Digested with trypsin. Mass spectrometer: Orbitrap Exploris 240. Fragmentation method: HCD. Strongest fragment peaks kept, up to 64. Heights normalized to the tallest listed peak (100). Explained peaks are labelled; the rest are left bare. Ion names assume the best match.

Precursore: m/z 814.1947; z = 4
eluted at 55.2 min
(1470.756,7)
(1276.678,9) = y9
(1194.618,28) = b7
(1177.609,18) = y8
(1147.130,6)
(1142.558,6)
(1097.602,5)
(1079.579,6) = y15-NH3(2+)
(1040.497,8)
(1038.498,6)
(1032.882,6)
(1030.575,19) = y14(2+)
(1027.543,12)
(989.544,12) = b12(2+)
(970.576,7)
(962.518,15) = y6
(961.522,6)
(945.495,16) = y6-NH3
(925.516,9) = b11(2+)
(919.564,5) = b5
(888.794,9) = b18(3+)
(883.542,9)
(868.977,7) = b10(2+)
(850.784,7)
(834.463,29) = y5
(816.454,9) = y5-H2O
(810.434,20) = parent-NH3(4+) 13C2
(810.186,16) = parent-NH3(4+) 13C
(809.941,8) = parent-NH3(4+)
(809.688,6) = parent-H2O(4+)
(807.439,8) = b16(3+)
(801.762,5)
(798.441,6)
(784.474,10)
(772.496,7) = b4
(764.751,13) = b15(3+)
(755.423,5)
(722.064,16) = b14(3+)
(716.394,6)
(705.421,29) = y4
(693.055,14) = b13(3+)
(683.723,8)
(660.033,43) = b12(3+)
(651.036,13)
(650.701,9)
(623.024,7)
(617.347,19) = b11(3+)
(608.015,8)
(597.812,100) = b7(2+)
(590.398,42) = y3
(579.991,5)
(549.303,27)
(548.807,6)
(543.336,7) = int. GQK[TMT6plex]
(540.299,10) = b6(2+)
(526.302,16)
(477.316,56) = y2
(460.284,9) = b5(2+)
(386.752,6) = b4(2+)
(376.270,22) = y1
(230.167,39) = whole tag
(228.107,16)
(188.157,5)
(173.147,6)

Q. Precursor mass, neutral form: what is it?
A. Take the m/z, subtract 1.00728, multiply what remains by 4, and you get 3252.750 Da.

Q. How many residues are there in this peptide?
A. Its length is 21 residues.

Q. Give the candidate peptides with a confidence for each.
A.
- [TMT6plex]-GK[TMT6plex]GAFC[Carbamidomethyl]N[Deamidated]GQK[TMT6plex]LQVSQQEDITK[TMT6plex] | 99%

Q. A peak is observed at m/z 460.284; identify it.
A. Assignment for m/z 460.284: b5(2+), i.e. the first 5 residues (GKGAF), charge 2+.

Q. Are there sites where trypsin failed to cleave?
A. Missed after K2 and K10; count 2.

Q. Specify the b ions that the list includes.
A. b4, b5, b6, b7, b10, b11, b12, b13, b14, b15, b16 and b18.